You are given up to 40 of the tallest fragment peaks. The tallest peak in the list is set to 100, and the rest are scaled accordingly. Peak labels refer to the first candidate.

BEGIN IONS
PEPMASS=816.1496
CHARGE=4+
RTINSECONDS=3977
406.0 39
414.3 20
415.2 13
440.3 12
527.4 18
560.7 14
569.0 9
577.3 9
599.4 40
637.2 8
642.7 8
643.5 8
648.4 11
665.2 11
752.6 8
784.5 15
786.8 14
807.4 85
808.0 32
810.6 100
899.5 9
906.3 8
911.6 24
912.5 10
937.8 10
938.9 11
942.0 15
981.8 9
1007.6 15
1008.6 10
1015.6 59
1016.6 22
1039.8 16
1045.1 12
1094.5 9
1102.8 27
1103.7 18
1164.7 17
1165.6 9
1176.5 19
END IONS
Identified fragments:
414.3	y(4)
527.4	y(5) +L
810.6	y(8) +PAD
406.0	y(8)++
911.6	y(9) +T
637.2	b(6)
786.8	b(15)++
899.5	b(17)++ +PE
1045.1	b(19)++ +YQ
1102.8	b(20)++ +D
752.6	y(20)+++ or b(7)
1007.6	b(10) or y(18)++
912.5	y(9) iso1
First choice: HVGDEVDAALLQADHPEYQDFTPADLPGIK (prob. 90%)
Chemical formula: C145H217N37O49 | Calculated mass: 3260.5626 Da | Precursor mass error: +2.1 ppm | Share of listed intensity explained: 38% | Cleavages seen: 9 of 29 | Organism: Cutibacterium granulosum | Peptide ends: one end was not made by the enzyme | Residues whose order the peaks leave open: H1-V6, D7-H15, P16-E17, Y18-Q19, P23-D25, P27-K30

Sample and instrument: Sample species: Cutibacterium granulosum DSM 20700. Cleaved with trypsin. Instrument: Orbitrap Fusion Lumos; fragmentation: CID. MS2 resolution: low (0.5 m/z tolerance).